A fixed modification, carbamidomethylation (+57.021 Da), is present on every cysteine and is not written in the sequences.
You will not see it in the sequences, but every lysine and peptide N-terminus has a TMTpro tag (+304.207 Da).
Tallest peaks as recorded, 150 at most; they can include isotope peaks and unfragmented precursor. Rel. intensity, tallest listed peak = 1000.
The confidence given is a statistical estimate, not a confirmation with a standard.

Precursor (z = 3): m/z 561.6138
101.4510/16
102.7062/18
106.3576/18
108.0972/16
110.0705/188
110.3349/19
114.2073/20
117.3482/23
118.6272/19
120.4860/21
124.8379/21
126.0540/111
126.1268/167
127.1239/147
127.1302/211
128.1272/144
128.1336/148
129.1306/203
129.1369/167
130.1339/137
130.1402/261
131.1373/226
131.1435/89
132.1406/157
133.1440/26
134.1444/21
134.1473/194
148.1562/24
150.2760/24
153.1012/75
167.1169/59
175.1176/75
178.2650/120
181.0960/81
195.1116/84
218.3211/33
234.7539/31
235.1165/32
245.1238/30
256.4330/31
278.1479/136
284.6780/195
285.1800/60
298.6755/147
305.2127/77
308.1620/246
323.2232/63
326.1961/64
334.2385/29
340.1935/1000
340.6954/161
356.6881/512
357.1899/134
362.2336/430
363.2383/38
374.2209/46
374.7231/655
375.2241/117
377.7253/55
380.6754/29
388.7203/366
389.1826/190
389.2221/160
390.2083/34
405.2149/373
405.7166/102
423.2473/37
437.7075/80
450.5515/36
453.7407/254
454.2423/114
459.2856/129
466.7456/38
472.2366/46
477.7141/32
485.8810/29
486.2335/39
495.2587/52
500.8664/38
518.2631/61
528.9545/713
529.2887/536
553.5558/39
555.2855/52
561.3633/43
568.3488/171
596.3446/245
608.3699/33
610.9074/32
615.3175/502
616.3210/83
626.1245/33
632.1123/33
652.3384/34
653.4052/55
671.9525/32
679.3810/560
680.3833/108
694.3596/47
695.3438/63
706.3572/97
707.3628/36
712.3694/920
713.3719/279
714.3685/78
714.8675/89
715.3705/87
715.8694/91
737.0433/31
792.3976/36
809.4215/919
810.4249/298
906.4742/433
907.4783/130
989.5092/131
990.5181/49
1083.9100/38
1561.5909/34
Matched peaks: b4-H3PO4 2+ at 340.1935, y8 at 712.3694, y9 at 809.4215, prec-H3PO4 3+ at 528.9545, b4-H3PO4 at 679.3810, prec-H3PO4 3+ M+1 at 529.2887, y8 2+ at 356.6881, y7 at 615.3175, y10 at 906.4742, b1 at 362.2336, y9 2+ at 405.2149, b5-H3PO4 2+ at 388.7203, y9 M+1 at 810.4249, y8 M+1 at 713.3719, tag reporter at 130.1402, y10 2+ at 453.7407, y7 2+ at 308.1620, b3 at 596.3446, tag reporter at 131.1373, tag reporter at 127.1302, tag reporter at 129.1306, tag reporter at 134.1473, b4 2+ at 389.1826, imm(H) at 110.0705, a3 at 568.3488, tag reporter at 129.1369, tag reporter at 126.1268, b4-H3PO4 2+ M+1 at 340.6954, b5-H3PO4 2+ M+1 at 389.2221, tag reporter at 132.1406, tag reporter at 128.1336, b3 2+ at 298.6755, tag reporter at 127.1239, tag reporter at 128.1272, tag reporter at 130.1339, y8 2+ M+1 at 357.1899, y11-H3PO4 at 989.5092, y10 M+1 at 907.4783, b2 at 459.2856, y10 2+ M+1 at 454.2423, b4-H3PO4 M+1 at 680.3833, y9 2+ M+1 at 405.7166, tag reporter at 131.1435, int PP at 195.1116, y7 M+1 at 616.3210, b5 2+ at 437.7075, tag ion at 305.2127, y1 at 175.1176, y8-NH3 at 695.3438, y6 at 518.2631, int PP-CO at 167.1169, y11-H3PO4 2+ at 495.2587, y11-H3PO4 M+1 at 990.5181, y8-H2O at 694.3596, b6 2+ at 486.2335, b1 M+1 at 363.2383, y9-NH3 at 792.3976, y4 at 390.2083, int PH at 235.1165, y2-NH3 at 245.1238, a1 at 334.2385, tag reporter at 133.1440, tag reporter at 134.1444
Proposed peptide: GPHT(ph)PPPPGAAGSR, confident, 99%
Modified residues: phosphorylation on T4 | Intensity explained: 80% | Neutral mass: 1681.820 Da

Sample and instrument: Sample details: fraction: 6. Peptides were generated by digestion with trypsin. For these spectra the fragmentation method was HCD.